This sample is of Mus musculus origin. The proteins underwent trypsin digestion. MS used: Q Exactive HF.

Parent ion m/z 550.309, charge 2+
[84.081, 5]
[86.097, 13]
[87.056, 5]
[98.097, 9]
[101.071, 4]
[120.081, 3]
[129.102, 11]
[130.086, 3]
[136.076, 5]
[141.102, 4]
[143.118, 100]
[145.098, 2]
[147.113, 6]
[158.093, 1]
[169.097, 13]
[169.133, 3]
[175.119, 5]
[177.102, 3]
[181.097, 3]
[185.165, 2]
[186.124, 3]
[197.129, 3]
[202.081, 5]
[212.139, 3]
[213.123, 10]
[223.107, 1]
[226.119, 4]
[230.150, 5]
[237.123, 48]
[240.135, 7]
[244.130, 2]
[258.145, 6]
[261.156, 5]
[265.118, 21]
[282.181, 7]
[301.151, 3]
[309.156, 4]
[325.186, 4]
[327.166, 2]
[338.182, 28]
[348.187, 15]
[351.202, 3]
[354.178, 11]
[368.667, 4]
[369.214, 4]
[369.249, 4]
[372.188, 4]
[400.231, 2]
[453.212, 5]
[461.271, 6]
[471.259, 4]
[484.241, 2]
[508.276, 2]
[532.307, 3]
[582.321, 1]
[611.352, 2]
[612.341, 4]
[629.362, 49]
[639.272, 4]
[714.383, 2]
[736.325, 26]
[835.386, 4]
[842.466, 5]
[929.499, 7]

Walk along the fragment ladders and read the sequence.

Neutral precursor mass: 1098.603 Da, from m/z 550.309 at charge 2+.

With water plus a proton (19.018) as the starting point, the y ladder from the C-terminus reads:
y1 147.113: +128.095 = K
y2 261.156: +114.043 = N
y3 348.187: +87.031 = S
y4 461.271: +113.084 = L/I
y5 532.307: +71.036 = A
y6 629.362: +97.055 = P
y8 842.466: +213.104 = a gap that may be G + R, or N + V (this step gives no order)
y9 929.499: +87.033 = S
Last y ion to MH+: 170.11 = L/I with the terminal +57.02

With a proton (1.007) as the starting point, the b ladder from the N-terminus reads:
b2 258.145: +257.138 = a gap that may be E + K, or R + T (this step gives no order)
b3 372.188: +114.043 = N
b4 471.259: +99.071 = V

Peptide: [Carbamidomethyl]-ISNVPAISNK | calculated mass: 1098.603 Da. The ladders do not distinguish L from I.

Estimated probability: 0.90
Assigned peaks:
- 84.081: immonium K-NH3
- 86.097: immonium L/I
- 87.056: immonium N
- 129.102: y1-H2O
- 130.086: y1-NH3
- 141.102: internal PA-CO
- 143.118: a1
- 147.113: y1
- 169.097: internal PA
- 169.133: internal VP-CO
- 197.129: internal VP
- 202.081: internal SN
- 230.150: a2
- 240.135: b2-H2O
- 244.130: y2-NH3
- 258.145: b2
- 261.156: y2
- 282.181: internal PAI
- 301.151: internal SNV
- 348.187: y3
- 354.178: b3-H2O
- 369.214: internal PAIS
- 372.188: b3
- 461.271: y4
- 471.259: b4
- 532.307: y5
- 611.352: y6-H2O
- 612.341: y6-NH3
- 629.362: y6
- 842.466: y8
- 929.499: y9